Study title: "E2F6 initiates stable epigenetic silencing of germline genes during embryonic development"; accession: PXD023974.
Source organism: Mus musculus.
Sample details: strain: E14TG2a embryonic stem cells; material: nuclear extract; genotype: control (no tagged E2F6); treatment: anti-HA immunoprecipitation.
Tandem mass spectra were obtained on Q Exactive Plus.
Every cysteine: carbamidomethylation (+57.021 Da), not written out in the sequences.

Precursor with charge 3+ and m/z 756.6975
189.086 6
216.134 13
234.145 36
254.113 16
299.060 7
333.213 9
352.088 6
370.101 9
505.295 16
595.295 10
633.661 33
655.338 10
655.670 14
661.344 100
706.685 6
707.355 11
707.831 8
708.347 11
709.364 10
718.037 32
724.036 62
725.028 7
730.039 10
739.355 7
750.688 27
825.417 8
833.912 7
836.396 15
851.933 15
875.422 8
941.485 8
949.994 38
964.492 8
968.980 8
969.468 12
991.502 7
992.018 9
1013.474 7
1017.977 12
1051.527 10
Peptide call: STT[Phospho]PVKEKEHSKESDATVSK
ID confidence: leaning
Lower-ranked matches: S[Phospho]TTPVKEKEHSKESDATVSK - doubtful
Same sequence; the site is what is uncertain.
Source protein: Splicing regulatory glutamine/lysine-rich protein 1 (Srek1, Q8BZX4); Species: Mus musculus
Peak assignments (first sequence): 234.145 is y2, 333.213 is y3, 505.295 is y5, 707.355 is y7, 836.396 is y8, 964.492 is y9, 1051.527 is y10, 851.933 is y15++, 949.994 is y17++, 633.661 is y17+++, 189.086 is b2, 370.101 is b3, 1017.977 is b18++, 216.134 is y2-H2O, 941.485 is y17-NH3++, 991.502 is y18-H3PO4++, 352.088 is b3-H2O, 707.831 is b12-H2O++, 968.980 is b18-H3PO4++, 724.036 is precursor-H3PO4+++, 750.688 is precursor-H2O+++, 969.468 is b18-H3PO4++ M+1, 992.018 is y18-H3PO4++ M+1